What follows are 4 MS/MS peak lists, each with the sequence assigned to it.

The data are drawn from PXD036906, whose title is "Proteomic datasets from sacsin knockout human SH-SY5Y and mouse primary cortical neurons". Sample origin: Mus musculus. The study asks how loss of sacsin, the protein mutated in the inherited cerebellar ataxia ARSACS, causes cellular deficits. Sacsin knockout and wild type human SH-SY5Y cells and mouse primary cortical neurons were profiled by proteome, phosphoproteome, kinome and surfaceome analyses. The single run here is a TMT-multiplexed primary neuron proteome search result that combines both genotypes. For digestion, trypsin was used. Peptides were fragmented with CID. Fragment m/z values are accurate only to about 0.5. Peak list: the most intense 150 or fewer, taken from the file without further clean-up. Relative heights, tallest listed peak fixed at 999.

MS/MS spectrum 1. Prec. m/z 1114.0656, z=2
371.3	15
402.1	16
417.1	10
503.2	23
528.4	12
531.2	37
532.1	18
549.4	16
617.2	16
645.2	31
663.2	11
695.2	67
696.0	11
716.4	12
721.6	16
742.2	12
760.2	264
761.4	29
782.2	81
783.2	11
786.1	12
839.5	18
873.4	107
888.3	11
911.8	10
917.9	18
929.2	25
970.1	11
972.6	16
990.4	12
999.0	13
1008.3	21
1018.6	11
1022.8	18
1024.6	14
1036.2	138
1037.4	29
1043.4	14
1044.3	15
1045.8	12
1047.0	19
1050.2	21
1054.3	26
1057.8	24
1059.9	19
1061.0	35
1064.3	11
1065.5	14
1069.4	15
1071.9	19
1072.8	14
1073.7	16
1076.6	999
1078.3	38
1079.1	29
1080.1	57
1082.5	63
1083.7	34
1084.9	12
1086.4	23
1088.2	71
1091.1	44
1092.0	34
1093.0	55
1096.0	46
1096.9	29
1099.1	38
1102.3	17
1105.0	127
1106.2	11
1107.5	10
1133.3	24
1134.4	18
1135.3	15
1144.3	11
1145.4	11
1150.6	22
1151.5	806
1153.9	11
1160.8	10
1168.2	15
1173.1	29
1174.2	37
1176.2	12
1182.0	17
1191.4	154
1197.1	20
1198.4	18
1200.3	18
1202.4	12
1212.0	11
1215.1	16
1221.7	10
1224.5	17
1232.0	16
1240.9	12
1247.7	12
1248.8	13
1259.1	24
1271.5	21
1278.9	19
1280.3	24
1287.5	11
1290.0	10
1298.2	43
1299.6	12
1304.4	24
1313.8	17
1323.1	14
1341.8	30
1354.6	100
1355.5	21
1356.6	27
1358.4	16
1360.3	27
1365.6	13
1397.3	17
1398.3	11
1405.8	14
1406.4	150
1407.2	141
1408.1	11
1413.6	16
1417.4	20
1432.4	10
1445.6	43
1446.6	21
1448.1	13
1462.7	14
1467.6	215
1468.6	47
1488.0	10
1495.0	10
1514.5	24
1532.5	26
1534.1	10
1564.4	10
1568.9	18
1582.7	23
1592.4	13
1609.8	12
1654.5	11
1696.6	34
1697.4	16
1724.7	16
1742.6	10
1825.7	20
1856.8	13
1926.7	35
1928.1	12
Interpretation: [+229.1629]-ATENDIYN[+0.9840]FFSPLNPVR, 99%
Assignments: 695.2 = y6, 782.2 = y7 +S, 929.2 = y8 +F, 1076.6 = y9 +F, 1191.4 = y10 +N[+0.9840], 1354.6 = y11 +Y, 1467.6 = y12 +I, 1582.7 = y13 +D, 1696.6 = y14 +N, 1926.7 = y16 +TE, 531.2 = b3 +[+229.1629]-ATE, 645.2 = b4 +N, 760.2 = b5 +D, 873.4 = b6 +I, 1036.2 = b7 +Y, 1151.5 = b8 +N[+0.9840], 1445.6 = b10 +FF, 1532.5 = b11 +S, 1133.3 = b8-H2O, 1514.5 = b11-H2O, 503.2 = a3, 1008.3 = a7, 1105.0 = prec-H2O++, 532.1 = b3 13C, 696.0 = y6 13C, 761.4 = b5 13C, 783.2 = y7 13C, 1355.5 = y11 13C, 1446.6 = b10 13C, 1468.6 = y12 13C, 1697.4 = y14 13C

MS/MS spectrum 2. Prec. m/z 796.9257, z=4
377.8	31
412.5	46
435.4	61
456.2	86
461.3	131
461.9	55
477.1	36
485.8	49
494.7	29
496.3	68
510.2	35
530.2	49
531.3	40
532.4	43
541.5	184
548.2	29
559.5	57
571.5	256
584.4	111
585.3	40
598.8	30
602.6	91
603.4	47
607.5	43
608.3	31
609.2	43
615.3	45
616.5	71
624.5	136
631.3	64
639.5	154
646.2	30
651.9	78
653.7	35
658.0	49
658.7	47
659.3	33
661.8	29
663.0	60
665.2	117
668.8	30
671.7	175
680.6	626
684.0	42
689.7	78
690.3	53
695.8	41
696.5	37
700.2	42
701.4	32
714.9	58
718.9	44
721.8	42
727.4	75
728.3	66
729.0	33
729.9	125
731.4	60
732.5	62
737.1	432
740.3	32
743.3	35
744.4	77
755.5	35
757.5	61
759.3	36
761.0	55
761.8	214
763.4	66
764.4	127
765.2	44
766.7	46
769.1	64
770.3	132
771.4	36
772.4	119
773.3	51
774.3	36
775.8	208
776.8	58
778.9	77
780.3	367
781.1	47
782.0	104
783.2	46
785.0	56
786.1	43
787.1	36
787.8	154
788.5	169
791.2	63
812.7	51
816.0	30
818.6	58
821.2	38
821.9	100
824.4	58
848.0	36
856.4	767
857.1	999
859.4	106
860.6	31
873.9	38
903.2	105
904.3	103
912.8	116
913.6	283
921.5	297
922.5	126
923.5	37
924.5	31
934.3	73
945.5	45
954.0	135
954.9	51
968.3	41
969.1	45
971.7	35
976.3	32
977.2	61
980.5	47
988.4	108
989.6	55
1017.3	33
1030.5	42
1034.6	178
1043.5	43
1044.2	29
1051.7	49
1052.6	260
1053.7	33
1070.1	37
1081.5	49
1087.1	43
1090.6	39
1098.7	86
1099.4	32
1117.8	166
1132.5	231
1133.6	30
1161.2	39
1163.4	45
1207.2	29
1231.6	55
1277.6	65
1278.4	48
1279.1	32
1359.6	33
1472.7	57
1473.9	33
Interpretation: [+229.1629]-LIQSTSEENQIPSHLPVC[+57.0215]PSLQHIAR selected as M+1, 99%
Assignments: 624.5 = y5, 921.5 = y8 +PSL, 461.3 = y8++, 541.5 = y9++ +C[+57.0215], 639.5 = y11++ +PV, 764.4 = y13++ +HL, 856.4 = y15++ +PS, 571.5 = y15+++, 1098.7 = y19++, 584.4 = b3 +[+229.1629]-LIQ, 671.7 = b4 +S, 772.4 = b5 +T, 1117.8 = b8 +SEE, 680.6 = b10++ +NQ, 737.1 = b11++ +I, 954.0 = b15++, 1052.6 = b17++ +PV, 1132.5 = b18++ +C[+57.0215], 585.3 = b3 13C, 773.3 = b5 13C, 922.5 = y8 13C

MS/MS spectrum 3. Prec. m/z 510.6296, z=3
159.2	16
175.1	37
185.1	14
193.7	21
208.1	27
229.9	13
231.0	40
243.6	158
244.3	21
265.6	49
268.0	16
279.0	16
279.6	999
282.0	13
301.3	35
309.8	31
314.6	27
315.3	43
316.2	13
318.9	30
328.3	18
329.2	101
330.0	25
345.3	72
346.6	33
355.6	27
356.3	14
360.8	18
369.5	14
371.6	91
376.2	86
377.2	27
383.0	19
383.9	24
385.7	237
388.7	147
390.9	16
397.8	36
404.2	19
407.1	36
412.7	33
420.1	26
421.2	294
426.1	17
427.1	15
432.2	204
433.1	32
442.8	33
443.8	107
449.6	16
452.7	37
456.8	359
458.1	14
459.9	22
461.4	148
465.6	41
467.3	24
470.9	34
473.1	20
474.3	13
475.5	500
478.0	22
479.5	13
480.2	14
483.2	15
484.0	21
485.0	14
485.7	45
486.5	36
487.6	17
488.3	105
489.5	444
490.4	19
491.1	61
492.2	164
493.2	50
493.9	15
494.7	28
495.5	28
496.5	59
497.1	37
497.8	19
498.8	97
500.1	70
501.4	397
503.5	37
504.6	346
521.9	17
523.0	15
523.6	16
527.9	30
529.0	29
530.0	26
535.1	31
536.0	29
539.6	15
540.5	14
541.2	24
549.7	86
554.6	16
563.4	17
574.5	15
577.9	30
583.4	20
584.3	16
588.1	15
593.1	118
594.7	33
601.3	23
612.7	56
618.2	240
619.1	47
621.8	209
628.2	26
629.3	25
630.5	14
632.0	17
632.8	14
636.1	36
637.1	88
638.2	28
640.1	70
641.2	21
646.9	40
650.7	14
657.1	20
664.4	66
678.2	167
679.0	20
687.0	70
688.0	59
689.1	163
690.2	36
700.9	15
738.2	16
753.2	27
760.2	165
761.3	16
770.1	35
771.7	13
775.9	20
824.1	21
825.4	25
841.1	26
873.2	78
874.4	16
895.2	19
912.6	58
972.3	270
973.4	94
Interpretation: [+229.1629]-RGDVLAAWSGIR, 99%
Assignments: 175.1 = y1 +R, 432.2 = y4 +SGI, 618.2 = y5 +W, 689.1 = y6 +A, 760.2 = y7 +A, 972.3 = y9 +VL, 279.6 = b3++ +[+229.1629]-RGD, 329.2 = b4++ +V, 385.7 = b5++ +L, 421.2 = b6++ +A, 456.8 = b7++ +A, 549.7 = b8++ +W, 593.1 = b9++ +S, 621.8 = b10++ +G, 678.2 = b11++ +I, 371.6 = y7-H2O++, 504.6 = prec-H2O+++, 433.1 = y4 13C, 619.1 = y5 13C, 690.2 = y6 13C, 761.3 = y7 13C, 973.4 = y9 13C

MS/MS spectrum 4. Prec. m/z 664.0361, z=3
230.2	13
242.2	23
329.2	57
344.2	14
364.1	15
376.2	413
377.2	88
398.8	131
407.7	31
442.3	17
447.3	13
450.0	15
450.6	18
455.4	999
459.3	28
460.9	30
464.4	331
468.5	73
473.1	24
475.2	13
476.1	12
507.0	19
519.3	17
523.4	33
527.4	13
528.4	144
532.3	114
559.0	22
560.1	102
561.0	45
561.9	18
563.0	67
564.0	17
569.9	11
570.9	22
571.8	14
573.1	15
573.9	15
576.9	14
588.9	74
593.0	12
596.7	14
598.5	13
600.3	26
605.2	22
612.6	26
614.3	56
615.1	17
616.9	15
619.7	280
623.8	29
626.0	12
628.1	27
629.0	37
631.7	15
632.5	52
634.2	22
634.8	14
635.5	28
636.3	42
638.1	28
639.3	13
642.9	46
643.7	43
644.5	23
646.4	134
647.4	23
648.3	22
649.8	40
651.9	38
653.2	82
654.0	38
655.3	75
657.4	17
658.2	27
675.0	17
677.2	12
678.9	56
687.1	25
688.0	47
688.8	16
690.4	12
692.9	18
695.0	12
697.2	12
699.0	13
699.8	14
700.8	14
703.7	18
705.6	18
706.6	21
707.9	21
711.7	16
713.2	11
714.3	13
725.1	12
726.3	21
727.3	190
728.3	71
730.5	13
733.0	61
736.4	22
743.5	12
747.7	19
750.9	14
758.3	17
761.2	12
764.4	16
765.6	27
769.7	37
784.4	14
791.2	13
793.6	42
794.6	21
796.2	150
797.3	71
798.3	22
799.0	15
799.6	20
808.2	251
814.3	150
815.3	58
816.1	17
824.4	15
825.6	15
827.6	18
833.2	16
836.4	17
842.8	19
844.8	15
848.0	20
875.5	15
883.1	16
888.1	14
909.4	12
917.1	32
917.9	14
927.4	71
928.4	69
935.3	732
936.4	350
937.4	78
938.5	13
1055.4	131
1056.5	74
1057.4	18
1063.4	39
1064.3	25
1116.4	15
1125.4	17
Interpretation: [+229.1629]-LGDVISIQPC[+47.9847]PDVK[+229.1629], 85%
Assignments: 376.2 = y1 +K[+229.1629], 935.3 = y6, 1063.4 = y7 +Q, 532.3 = y7++, 614.3 = b4, 727.3 = b5 +I, 814.3 = b6 +S, 927.4 = b7 +I, 464.4 = b7++, 1055.4 = b8 +Q, 528.4 = b8++, 808.2 = b13++, 455.4 = b7-H2O++, 796.2 = y12++ or b6-H2O, 377.2 = y1 13C, 728.3 = b5 13C, 936.4 = y6 13C, 1056.5 = b8 13C, 1064.3 = y7 13C